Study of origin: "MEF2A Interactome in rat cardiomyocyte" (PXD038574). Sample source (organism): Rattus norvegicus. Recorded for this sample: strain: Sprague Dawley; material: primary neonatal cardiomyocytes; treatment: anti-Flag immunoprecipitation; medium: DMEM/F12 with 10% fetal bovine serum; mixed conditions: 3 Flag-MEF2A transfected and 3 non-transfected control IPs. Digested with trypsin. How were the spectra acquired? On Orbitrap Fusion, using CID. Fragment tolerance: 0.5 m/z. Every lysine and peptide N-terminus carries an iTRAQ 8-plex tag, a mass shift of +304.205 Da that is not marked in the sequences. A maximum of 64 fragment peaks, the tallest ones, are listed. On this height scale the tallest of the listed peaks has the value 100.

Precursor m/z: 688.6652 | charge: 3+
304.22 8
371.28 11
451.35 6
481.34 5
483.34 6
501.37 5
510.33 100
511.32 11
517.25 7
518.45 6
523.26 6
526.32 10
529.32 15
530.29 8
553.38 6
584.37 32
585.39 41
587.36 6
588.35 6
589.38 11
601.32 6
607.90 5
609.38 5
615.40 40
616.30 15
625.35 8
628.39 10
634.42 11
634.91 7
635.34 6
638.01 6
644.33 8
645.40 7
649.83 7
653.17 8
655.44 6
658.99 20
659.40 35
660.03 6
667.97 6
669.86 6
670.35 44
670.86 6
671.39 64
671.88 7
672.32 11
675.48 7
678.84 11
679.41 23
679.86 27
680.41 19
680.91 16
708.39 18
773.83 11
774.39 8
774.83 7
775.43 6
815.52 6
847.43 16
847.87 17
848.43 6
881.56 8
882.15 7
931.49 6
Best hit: SSASAPDVDDPEAFPALA
Probability correct: 0.90
Next best: none
PTMs: only the fixed ones
Monoisotopic mass: 2063.0002 Da
Error: -12.8 ppm
Backbone bonds with an ion: 6 of 17
Protein match: SERPINE1 mRNA-binding protein 1 (Serbp1, Q6AXS5)
Position in protein: 390-407
Organism: Rattus norvegicus
Order not shown by the fragments: S1-A5, P6-V8, P11-E12, P15-A18
Identified fragments: {"y4+": 371.28, "a2+": 451.35, "b8++": 510.33, "y6+": 589.38, "b5+": 708.39, "b13++": 773.83, "y8+": 815.52, "b14++": 847.87}